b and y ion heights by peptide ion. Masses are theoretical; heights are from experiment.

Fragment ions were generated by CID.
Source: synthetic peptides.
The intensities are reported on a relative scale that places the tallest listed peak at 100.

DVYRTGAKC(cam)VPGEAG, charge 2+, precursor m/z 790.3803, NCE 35
276.119 1 y3
333.140 2 y4
378.166 1 b3
382.190 1 b7^2
409.197 1 y8^2
430.193 63 y5
446.238 1 b8^2
473.227 1 y10^2
526.253 2 b9^2
529.262 8 y6
534.267 8 b4
575.787 2 b10^2
601.801 4 y12^2
624.314 2 b11^2
635.315 4 b5
652.824 2 b12^2
683.333 9 y13^2
689.292 4 y7
692.336 4 b6
717.346 23 b13^2
732.867 26 y14^2
752.864 19 b14^2
763.373 17 b7
817.387 4 y8
888.424 1 y9
891.468 22 b8
945.446 2 y10
1046.494 3 y11
1051.499 7 b9
1150.567 100 b10
1202.595 1 y12
1247.620 1 b11
1304.642 1 b12
1365.658 1 y13
1433.684 1 b13
1504.721 1 b14

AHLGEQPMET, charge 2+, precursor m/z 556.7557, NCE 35
209.103 18 b2
249.108 4 y2
318.659 1 b6^2
322.187 18 b3
367.185 3 b7^2
379.209 3 b4
380.149 2 y3
432.705 9 b8^2
477.201 47 y4
497.227 100 b9^2
508.251 21 b5
521.237 2 y9^2
605.260 9 y5
636.310 98 b6
733.363 5 b7
734.303 3 y6
791.324 2 y7
864.403 58 b8
904.408 5 y8
993.446 21 b9

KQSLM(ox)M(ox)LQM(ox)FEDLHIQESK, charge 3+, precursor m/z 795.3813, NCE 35
234.145 10 y2
246.127 2 y4^2
257.161 5 b2
344.193 4 b3
363.187 13 y3
371.198 20 y6^2
376.177 24 b6^2
427.740 19 y7^2
457.277 19 b4
485.254 11 y8^2
491.246 26 y4
496.749 10 b8^2
549.775 14 y9^2
570.267 7 b9^2
604.312 47 b5
604.330 47 y5
623.309 21 y10^2
696.827 19 y11^2
708.322 22 b11^2
741.389 60 y6
751.348 34 b6
765.836 35 b12^2
817.398 11 y13^2
822.378 8 b13^2
854.473 20 y7
864.432 17 b7
890.907 48 b14^2
890.916 48 y14^2
947.449 36 b15^2
964.434 18 y15^2
969.500 33 y8
992.490 18 b8
1011.478 31 b16^2
1020.976 11 y16^2
1064.492 42 y17^2
1076.000 100 b17^2
1098.543 25 y9
1119.516 21 b18^2
1128.521 19 y18^2
1139.526 4 b9
1245.611 18 y10
1286.594 3 b10
1392.646 9 y11
1415.637 17 b11
1520.705 1 y12
1530.664 6 b12
1643.748 2 b13

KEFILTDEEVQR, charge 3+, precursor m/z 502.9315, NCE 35
152.092 1 y2^2
175.119 24 y1
201.627 7 y3^2
203.110 1 b3^2
258.145 4 b2
266.148 6 y4^2
303.178 67 y2
316.194 12 b5^2
330.669 11 y5^2
366.718 37 b6^2
388.183 42 y6^2
402.246 100 y3
405.213 8 b3
424.232 17 b7^2
438.707 54 y7^2
488.753 67 b8^2
495.249 21 y8^2
518.297 57 b4
531.289 73 y4
551.791 5 y9^2
553.274 48 b9^2
602.808 48 b10^2
625.325 3 y10^2
631.381 83 b5
660.331 37 y5
666.838 63 b11^2
689.846 6 y11^2
732.429 37 b6
775.358 32 y6
847.456 15 b7
876.406 14 y7
976.499 7 b8
989.490 1 y8
1105.541 7 b9
1204.610 1 b10

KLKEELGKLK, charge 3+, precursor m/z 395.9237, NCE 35
147.113 3 y1
185.644 1 b3^2
223.160 1 y4^2
242.186 12 b2
250.166 1 b4^2
260.197 4 y2
279.702 18 y5^2
314.687 3 b5^2
344.224 5 y6^2
370.281 3 b3
371.229 15 b6^2
388.292 2 y3
399.740 2 b7^2
408.745 2 y7^2
445.313 36 y4
463.787 26 b8^2
472.792 22 y8^2
499.324 2 b4
520.329 71 b9^2
529.334 100 y9^2
558.397 11 y5
628.366 4 b5
687.440 2 y6
741.451 1 b6
798.472 3 b7
816.483 4 y7

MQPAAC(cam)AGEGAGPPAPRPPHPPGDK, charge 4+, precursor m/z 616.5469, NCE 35
217.447 1 y6^3
257.137 7 y5^2
260.106 15 b2
262.140 1 y2
282.149 1 y8^3
334.182 1 y9^3
357.159 1 b3
366.533 1 y10^3
374.193 1 y7^2
390.212 1 y11^3
416.214 1 y4
422.563 1 y12^3
422.719 1 y8^2
428.196 5 b4
454.914 69 y13^3
473.921 19 y14^3
497.600 2 y15^3
499.233 13 b5
513.267 4 y5
516.607 19 y16^3
549.296 4 y10^2
559.622 5 y17^3
578.629 5 y18^3
584.815 4 y11^2
602.308 6 y19^3
633.341 18 y12^2
650.326 1 y6
650.974 2 b20^3
659.264 12 b6
681.867 100 y13^2
683.324 4 b21^3
710.378 91 y14^2
715.675 1 b22^3
730.301 24 b7
734.683 1 b23^3
745.897 18 y15^2
747.378 8 y7
773.025 2 b24^3
774.408 62 y16^2
778.047 4 y24^3
787.323 7 b8
810.375 1 b17^2
838.929 8 y17^2
844.431 1 y8
858.901 2 b18^2
867.440 9 y18^2
902.958 2 y19^2
907.427 1 b19^2
916.365 6 b9
973.387 9 b10
982.973 1 y20^2
1000.532 1 y9
1018.492 1 y21^2
1044.424 4 b11
1054.010 1 y22^2
1097.585 1 y10
1101.445 9 b12
1101.520 9 b23^2
1102.537 5 y23^2

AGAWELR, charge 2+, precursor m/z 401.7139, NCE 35
129.066 24 b2
175.119 41 y1
200.103 26 b3
288.203 50 y2
302.166 17 y4^2
337.685 100 y5^2
366.195 35 y6^2
386.182 32 b4
417.246 66 y3
515.225 98 b5
603.325 98 y4
628.309 8 b6
674.362 32 y5
731.383 16 y6

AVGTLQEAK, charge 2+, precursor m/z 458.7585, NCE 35
147.113 2 y1
171.113 23 b2
218.150 3 y2
228.134 2 b3
238.129 1 y4^2
294.671 1 y5^2
329.182 6 b4
345.195 1 y6^2
347.193 2 y3
373.706 6 y7^2
423.240 5 y8^2
442.266 4 b5
475.251 8 y4
570.325 2 b6
588.335 10 y5
689.383 4 y6
699.367 3 b7
746.404 100 y7
770.404 3 b8
845.473 1 y8

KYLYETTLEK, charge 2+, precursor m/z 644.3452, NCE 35
276.155 4 y2
292.166 6 b2
296.171 1 y5^2
349.181 1 b5^2
389.239 3 y3
405.250 7 b3
442.224 1 y7^2
450.229 1 b7^2
490.287 5 y4
498.766 4 y8^2
506.771 1 b8^2
568.313 7 b4
571.292 1 b9^2
580.298 3 y9^2
591.335 17 y5
697.356 6 b5
720.377 18 y6
798.403 3 b6
883.441 58 y7
899.451 4 b7
996.525 81 y8
1012.535 12 b8
1141.578 22 b9
1159.588 100 y9

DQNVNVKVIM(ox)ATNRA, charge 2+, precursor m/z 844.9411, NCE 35
244.093 2 b2
246.156 1 y2
358.136 6 b3
360.199 2 y3
446.239 2 y8^2
449.243 1 b8^2
457.204 8 b4
461.247 4 y4
510.287 1 y9^2
532.284 9 y5
559.821 1 y10^2
571.247 4 b5
579.303 1 b10^2
614.821 2 b11^2
616.843 4 y11^2
666.377 4 y12^2
670.315 19 b6
679.319 15 y6
722.367 2 b13^2
723.398 9 y13^2
787.428 100 y14^2
792.403 29 y7
798.410 3 b7
800.417 41 b14^2
891.472 18 y8
897.479 14 b8
1010.563 6 b9
1019.567 32 y9
1118.635 8 y10
1157.598 3 b10
1228.635 1 b11
1232.678 20 y11
1329.683 1 b12
1331.746 1 y12
1443.726 1 b13
1445.789 1 y13

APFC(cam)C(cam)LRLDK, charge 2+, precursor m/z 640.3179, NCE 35
262.140 6 y2
316.166 5 b3
375.224 6 y3
453.210 4 b7^2
476.196 4 b4
482.739 6 y7^2
509.752 4 b8^2
531.325 20 y4
556.273 50 y8^2
567.265 53 b9^2
604.799 100 y9^2
644.409 2 y5
749.311 6 b6
804.440 19 y6
905.412 13 b7
964.470 25 y7
1018.496 9 b8
1111.539 20 y8
1133.523 26 b9
1208.591 1 y9

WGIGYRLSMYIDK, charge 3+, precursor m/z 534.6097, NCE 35
147.113 1 y1
188.116 1 y3^2
244.108 14 b2
262.140 3 y2
357.192 8 b3
367.193 1 b6^2
375.224 3 y3
378.683 2 y6^2
414.214 1 b4
423.735 2 b7^2
435.225 3 y7^2
467.251 2 b8^2
513.276 19 y8^2
538.287 3 y4
577.277 1 b5
594.808 8 y9^2
614.303 3 b10^2
623.318 97 y10^2
669.328 7 y5
670.845 5 b11^2
679.860 63 y11^2
708.371 100 y12^2
728.358 11 b12^2
733.378 1 b6
756.360 3 y6
846.462 1 b7
869.444 2 y7
933.494 1 b8
1064.535 1 b9
1227.598 1 b10
1340.682 1 b11

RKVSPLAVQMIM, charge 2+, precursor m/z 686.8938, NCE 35
263.142 7 y2
285.203 1 b2
341.224 1 b6^2
376.742 3 b7^2
384.272 4 b3
394.183 2 y3
426.277 5 b8^2
471.304 5 b4
490.306 14 b9^2
522.241 7 y4
555.826 67 b10^2
568.357 2 b5
612.368 100 b11^2
621.310 6 y5
681.441 2 b6
692.347 1 y6
752.478 13 b7
805.431 1 y7
851.546 29 b8
902.484 4 y8
979.605 16 b9
989.516 3 y9
1088.584 1 y10
1110.645 11 b10
1216.679 1 y11
1223.729 1 b11